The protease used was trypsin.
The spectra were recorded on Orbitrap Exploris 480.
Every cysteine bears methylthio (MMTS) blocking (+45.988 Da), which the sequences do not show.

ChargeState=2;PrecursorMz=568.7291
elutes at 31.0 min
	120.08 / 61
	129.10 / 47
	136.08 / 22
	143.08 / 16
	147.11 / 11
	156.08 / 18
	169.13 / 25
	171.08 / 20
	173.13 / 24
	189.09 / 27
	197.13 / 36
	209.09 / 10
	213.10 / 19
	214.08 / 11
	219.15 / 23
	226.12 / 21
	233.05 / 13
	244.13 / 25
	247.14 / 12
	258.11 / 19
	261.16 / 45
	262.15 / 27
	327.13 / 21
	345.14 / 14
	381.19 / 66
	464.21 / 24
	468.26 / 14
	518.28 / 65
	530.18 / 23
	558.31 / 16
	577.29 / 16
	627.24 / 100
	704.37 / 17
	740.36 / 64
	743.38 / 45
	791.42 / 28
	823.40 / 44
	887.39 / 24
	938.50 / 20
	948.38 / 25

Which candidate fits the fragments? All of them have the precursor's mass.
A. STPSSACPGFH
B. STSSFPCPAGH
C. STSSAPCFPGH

Answer: B
Matches among the b and y ions: 3 for A, 7 for B and 4 for C.

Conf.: high, 99%
Interpreted peaks:
- 627.24: y6
- 381.19: y4
- 120.08: imm F
- 189.09: b2
- 948.38: y9
- 530.18: y5
- 226.12: int. PAG
- 171.08: b2-H2O
- 258.11: b3-H2O
- 213.10: y2
- 156.08: y1
- 345.14: b4-H2O